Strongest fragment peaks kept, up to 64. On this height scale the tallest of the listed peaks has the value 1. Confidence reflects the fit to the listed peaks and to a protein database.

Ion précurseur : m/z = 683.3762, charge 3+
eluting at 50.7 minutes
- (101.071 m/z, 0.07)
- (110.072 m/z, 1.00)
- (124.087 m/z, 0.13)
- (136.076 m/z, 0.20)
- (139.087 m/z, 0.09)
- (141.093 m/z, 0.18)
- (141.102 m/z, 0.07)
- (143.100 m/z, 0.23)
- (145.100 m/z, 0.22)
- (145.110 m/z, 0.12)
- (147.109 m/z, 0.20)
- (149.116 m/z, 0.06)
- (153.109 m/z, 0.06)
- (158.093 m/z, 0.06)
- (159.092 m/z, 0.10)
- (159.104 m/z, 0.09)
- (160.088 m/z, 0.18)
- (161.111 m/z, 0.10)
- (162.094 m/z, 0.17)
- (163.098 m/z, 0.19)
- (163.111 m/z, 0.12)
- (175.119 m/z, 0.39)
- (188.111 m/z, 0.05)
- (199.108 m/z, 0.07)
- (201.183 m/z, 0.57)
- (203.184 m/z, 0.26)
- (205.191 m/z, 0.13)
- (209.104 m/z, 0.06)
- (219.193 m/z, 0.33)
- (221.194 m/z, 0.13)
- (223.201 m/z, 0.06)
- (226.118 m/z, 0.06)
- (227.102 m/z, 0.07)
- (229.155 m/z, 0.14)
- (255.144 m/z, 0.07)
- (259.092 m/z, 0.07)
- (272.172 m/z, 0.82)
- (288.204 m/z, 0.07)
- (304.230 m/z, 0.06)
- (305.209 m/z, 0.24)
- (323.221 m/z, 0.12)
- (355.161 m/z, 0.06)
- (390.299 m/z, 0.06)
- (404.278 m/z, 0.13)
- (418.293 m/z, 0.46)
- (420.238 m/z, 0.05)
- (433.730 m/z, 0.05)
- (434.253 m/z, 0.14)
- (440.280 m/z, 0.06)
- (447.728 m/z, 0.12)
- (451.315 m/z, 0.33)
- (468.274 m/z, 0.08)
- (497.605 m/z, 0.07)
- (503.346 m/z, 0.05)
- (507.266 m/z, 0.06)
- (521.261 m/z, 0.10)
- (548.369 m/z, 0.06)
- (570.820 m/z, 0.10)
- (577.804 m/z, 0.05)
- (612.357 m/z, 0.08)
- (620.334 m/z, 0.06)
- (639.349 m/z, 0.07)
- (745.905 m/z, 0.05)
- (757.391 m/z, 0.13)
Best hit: [iTRAQ8plex]-EWHHFLVVNMK[iTRAQ8plex]
Estimated probability: 90%
Mods: an iTRAQ 8-plex tag on the N-terminus and an iTRAQ 8-plex tag on K11 | Elemental formula: C82[13C]14H146N24[15N]2O21S | Matched intensity: 23% | Bond coverage: 7 of 10 | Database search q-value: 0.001 | Protein: Phosphatidylethanolamine-binding protein 1 (PEBP1, P30086) | Residues: 83-93 | Precursor neutral mass: 2047.107 Da
Fragment assignments: 451.315 y1 +K[iTRAQ8plex], 434.253 b1 +[iTRAQ8plex]-E, 620.334 b2 +W, 757.391 b3 +H, 447.728 b4++ +H, 521.261 b5++ +F, 577.804 b6++ +L, 110.072 imm H, 159.092 imm W, 305.209 tag ion

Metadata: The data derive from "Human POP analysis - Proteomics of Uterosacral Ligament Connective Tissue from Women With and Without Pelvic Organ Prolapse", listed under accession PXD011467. Sample: Homo sapiens. Recorded for this sample: material: uterosacral ligament connective tissue. Protein digestion was performed with trypsin. Mass spectrometer: Q Exactive.